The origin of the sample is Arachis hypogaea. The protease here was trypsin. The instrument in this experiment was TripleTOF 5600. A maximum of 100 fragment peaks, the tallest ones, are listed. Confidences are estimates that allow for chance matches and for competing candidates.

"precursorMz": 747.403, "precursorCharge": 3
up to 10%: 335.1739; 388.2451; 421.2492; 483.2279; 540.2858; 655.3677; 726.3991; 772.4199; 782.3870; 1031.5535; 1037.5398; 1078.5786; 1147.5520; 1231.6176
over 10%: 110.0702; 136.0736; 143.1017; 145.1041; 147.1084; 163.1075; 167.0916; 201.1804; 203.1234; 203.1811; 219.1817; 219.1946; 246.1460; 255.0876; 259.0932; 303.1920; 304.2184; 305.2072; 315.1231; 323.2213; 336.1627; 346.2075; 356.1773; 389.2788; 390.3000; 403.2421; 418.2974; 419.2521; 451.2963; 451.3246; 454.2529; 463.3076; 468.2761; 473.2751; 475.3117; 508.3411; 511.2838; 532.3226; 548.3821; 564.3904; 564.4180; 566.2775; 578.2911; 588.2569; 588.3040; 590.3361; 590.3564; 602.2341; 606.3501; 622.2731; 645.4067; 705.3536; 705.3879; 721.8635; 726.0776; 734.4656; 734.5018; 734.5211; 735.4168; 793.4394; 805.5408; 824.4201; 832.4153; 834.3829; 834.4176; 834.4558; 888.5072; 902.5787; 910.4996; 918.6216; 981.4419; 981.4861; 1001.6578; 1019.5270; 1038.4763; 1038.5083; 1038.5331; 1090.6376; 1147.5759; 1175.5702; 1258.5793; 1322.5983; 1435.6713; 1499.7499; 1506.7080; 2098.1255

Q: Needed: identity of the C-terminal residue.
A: Lysine, symbol K.

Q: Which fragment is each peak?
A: imm. H at 110.07; a1 at 390.30; b1 at 418.30; y6-NH3 2+ at 451.30; y1 at 451.32; b2 at 475.31; b3 at 590.34; p-CH4SO 3+ at 726.08; y4 at 734.50; b12 2+ at 782.39; y5 at 805.54; b5 at 834.42; y6 at 918.62; b6 at 981.49; b7 at 1038.51; b8 at 1175.57; b9 at 1322.60; b10 at 1435.67; b12-CH4SO at 1499.75; b11 at 1506.71

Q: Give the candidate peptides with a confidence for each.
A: [iTRAQ8plex]-LGDDEFGHM[Oxidation]LAGILK[iTRAQ8plex] - very strong, 99%

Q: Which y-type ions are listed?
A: y1, y4, y5 and y6.

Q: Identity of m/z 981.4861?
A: Ion: b6. m/z: 981.4861. Corresponds to the first 6 residues (LGDDEF), charge 1+.

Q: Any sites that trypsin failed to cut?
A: No missed cleavages.

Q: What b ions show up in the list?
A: b1, b2, b3, b5, b6, b7, b8, b9, b10, b11 and b12.